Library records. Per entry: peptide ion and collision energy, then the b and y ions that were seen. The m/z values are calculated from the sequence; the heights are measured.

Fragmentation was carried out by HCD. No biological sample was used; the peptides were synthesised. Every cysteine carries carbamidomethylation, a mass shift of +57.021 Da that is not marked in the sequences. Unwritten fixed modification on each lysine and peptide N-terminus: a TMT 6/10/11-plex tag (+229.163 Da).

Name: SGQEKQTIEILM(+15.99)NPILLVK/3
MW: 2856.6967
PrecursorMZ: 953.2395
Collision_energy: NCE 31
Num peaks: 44
317.202 3 b(1)+
374.224 1 b(2)+
376.276 44 y(1)+
456.328 10 y(6)++
475.344 37 y(2)+
494.795 2 b(5)++
502.282 1 b(3)+
513.350 2 y(7)++
558.824 7 b(6)++
586.867 2 y(8)++
588.428 51 y(3)+
609.348 15 b(7)++
631.325 6 b(4)+
665.890 28 b(8)++
701.512 47 y(4)+
730.411 96 b(9)++
764.473 1 y(11)++
786.953 100 b(10)++
814.596 14 y(5)+
843.496 96 b(11)++
911.649 93 y(6)+
917.013 52 b(12)++
974.035 99 b(13)++
988.583 2 b(5)+
1022.561 8 b(14)++
1025.692 34 y(7)+
1079.103 27 b(15)++
1114.197 3 y(15)++
1116.641 2 b(6)+
1135.645 21 b(16)++
1172.727 18 y(8)+
1192.187 15 b(17)++
1217.689 4 b(7)+
1241.721 6 b(18)++
1242.747 2 y(17)++
1285.812 10 y(9)+
1330.773 6 b(8)+
1398.896 4 y(10)+
1459.816 9 b(9)+
1527.938 3 y(11)+
1572.900 8 b(10)+
1685.984 5 b(11)+
1833.019 2 b(12)+
1947.062 2 b(13)+

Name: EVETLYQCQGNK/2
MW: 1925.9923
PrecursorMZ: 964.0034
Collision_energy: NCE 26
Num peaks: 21
359.213 58 b(1)+
376.276 44 y(1)+
458.281 47 b(2)+
490.319 14 y(2)+
547.340 49 y(3)+
587.324 69 b(3)+
675.399 24 y(4)+
688.371 47 b(4)+
784.901 5 y(11)++
801.456 87 b(5)+
835.429 65 y(5)+
1092.578 50 b(7)+
1126.551 100 y(7)+
1239.635 31 y(8)+
1252.608 17 b(8)+
1340.683 56 y(9)+
1380.667 19 b(9)+
1437.688 10 b(10)+
1469.726 43 y(10)+
1551.731 21 b(11)+
1568.794 34 y(11)+

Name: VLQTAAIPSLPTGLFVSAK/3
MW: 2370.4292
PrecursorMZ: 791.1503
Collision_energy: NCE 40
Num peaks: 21
329.239 8 b(1)+
376.276 30 y(1)+
442.323 8 b(2)+
447.313 26 y(2)+
534.345 61 y(3)+
570.381 13 b(3)+
574.847 4 y(9)++
633.413 34 y(4)+
671.429 14 b(4)+
742.466 32 b(5)+
780.482 30 y(5)+
813.503 100 b(6)+
893.566 5 y(6)+
926.587 76 b(7)+
950.587 9 y(7)+
1051.635 4 y(8)+
1110.672 6 b(9)+
1148.688 23 y(9)+
1223.756 6 b(10)+
1348.804 2 y(11)+
1445.857 3 y(12)+

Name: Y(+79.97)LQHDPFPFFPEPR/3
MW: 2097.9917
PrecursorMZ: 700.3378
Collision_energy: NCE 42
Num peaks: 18
175.119 26 y(1)+
272.172 94 y(2)+
323.171 2 y(5)++
426.204 23 b(4)++
473.200 49 b(1)+
483.718 100 b(5)++
498.267 33 y(4)+
532.244 7 b(6)++
586.284 43 b(2)+
605.778 4 b(7)++
645.336 22 y(5)+
714.343 92 b(3)+
792.404 15 y(6)+
851.401 7 b(4)+
889.457 69 y(7)+
966.428 19 b(5)+
1036.525 6 y(8)+
1133.578 29 y(9)+